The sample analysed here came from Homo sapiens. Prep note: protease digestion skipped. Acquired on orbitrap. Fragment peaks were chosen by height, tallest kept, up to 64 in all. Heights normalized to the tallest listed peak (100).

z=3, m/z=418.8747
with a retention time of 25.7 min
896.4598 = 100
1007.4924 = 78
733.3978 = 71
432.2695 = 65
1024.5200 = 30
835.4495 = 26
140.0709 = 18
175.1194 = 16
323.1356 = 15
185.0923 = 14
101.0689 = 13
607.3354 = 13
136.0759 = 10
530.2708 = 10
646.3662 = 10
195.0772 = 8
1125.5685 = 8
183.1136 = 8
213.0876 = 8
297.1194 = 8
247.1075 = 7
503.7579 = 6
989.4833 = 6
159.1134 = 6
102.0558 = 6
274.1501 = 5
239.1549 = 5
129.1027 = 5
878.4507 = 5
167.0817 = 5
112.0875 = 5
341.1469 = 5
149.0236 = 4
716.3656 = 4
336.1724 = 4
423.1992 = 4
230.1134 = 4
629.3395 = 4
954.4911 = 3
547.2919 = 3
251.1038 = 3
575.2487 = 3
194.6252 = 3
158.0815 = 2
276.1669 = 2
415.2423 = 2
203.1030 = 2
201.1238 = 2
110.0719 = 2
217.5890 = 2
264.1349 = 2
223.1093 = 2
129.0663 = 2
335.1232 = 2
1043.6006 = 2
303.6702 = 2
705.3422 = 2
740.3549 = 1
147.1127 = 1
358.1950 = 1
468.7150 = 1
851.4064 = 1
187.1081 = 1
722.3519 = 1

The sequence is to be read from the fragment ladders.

For precursor m/z 418.8747 and charge 3+: neutral mass 1253.602 Da.

y-ion ladder, read starting at the C-terminus, from H2O plus a proton (19.018):
y1 175.1194: +156.1016 = R
y3 432.2695: +257.1501 = maybe E + K, or R + T; order not shown
y4 547.2919: +115.0224 = D
y5 646.3662: +99.0743 = V
y6 733.3978: +87.0316 = S
y7 896.4598: +163.0620 = Y
y8 1024.5200: +128.0602 = Q
y9 1125.5685: +101.0485 = T
The whole peptide (MH+) lies 129.04 above the last y ion, matching E

Partial sequence: ETQYSVD[gap 257.1501]R.

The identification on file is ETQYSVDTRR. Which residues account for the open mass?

TR accounts for the 257.1501 gap (calc. 257.149).
The peptide's calculated mass is 1253.600 Da.

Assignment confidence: near certain
Peaks accounted for:
ion	m/z
a_1	102.0558
Imm-R-NH3	112.0875
Imm-Y	136.0759
int(SV-CO)	159.1134
y_1	175.1194
int(SV)	187.1081
a_2	203.1030
b_2-H2O	213.0876
int(YS-CO)	223.1093
int(TQ)	230.1134
int(YS)	251.1038
y_4^2	274.1501
b_3-H2O	341.1469
y_6-H2O^2	358.1950
y_3-NH3	415.2423
y_3	432.2695
y_8-H2O^2	503.7579
y_4-NH3	530.2708
y_4	547.2919
y_5-NH3	629.3395
y_5	646.3662
y_6-NH3	716.3656
y_6	733.3978
y_7-H2O	878.4507
y_7	896.4598
y_8-NH3	1007.4924
y_8	1024.5200
y_9	1125.5685